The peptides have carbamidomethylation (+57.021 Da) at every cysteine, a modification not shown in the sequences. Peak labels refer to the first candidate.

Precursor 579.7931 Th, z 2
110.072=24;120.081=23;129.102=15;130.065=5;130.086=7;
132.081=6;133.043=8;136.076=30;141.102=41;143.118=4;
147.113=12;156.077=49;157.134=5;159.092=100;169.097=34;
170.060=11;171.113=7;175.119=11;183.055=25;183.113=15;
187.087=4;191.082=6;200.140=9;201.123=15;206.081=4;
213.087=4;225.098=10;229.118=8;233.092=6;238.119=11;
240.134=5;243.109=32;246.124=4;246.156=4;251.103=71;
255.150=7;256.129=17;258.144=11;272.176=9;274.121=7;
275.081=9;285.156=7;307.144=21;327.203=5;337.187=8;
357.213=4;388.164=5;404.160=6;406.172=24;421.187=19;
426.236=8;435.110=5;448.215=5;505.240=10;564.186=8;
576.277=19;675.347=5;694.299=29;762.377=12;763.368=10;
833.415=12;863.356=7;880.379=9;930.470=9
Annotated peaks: y1 (156.077), y2 (243.109), y3 (406.172), y4 (505.240), y5 (576.277), y6 (675.347), y7 (762.377), y8 (833.415), y9 (930.470), b2 (229.118), y2-H2O (225.098), y3-H2O (388.164), a2 (201.123), internal PAS-H2O (238.119), internal ASV-H2O (240.134), internal PAS (256.129), internal ASV (258.144), internal SVAV (357.213), internal PASVA (426.236), Imm-H (110.072), Imm-Y (136.076)
Proposed peptides:
* LDPASVAVYSH (prob. 99%)
Precursor mass error: -0.0 ppm; Explained intensity: 34%; Cleavages seen: 9 of 10; Stretches of unproven order: L1-D2

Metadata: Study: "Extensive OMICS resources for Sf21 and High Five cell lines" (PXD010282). Organisms in this study: Spodoptera frugiperda and Trichoplusia ni. Sample conditions: strain: Sf21; material: cells; extract: tryptic peptides, high pH reversed-phase prefractionated; method: MaxQuant Andromeda peak list, HCD FTMS. Digest: trypsin. Charge deconvolution was applied to those fragments whose charge was readable.